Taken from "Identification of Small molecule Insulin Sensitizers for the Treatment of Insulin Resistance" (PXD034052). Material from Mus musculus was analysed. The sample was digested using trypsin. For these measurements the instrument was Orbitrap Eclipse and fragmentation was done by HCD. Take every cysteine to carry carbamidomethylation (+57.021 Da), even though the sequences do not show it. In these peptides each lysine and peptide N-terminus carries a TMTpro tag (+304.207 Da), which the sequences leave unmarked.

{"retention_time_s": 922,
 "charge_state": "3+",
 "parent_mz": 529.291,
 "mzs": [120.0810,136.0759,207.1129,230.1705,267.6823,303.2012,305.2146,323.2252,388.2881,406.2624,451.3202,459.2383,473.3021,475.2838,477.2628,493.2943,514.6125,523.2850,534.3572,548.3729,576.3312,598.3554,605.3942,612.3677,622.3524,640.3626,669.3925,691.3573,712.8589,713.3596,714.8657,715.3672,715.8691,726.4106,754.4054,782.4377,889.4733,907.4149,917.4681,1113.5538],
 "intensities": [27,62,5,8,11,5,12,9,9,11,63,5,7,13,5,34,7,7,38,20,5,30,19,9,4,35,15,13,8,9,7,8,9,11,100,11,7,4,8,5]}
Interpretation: TSFNYAM[Oxidation]K - near certain
PTMs: oxidation on M7; Formula: C59[13C]14H114N12[15N]4O20S; Calculated monoisotopic mass: 1584.8467 Da; Matched intensity: 75%; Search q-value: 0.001; Taxon: Mus musculus; Order taken from the database: none
Fragment assignments: 451.3202 -> y1 | 598.3554 -> y2 | 669.3925 -> y3 | 406.2624 -> b1 | 493.2943 -> b2 | 640.3626 -> b3 | 754.4054 -> b4 | 917.4681 -> b5 | 534.3572 -> y2-CH4SO | 605.3942 -> y3-CH4SO | 475.2838 -> b2-H2O | 622.3524 -> b3-H2O | 612.3677 -> a3 | 726.4106 -> a4 | 889.4733 -> a5 | 523.2850 -> prec-H2O³⁺ | 120.0810 -> Imm-F | 136.0759 -> Imm-Y | 305.2146 -> tag ion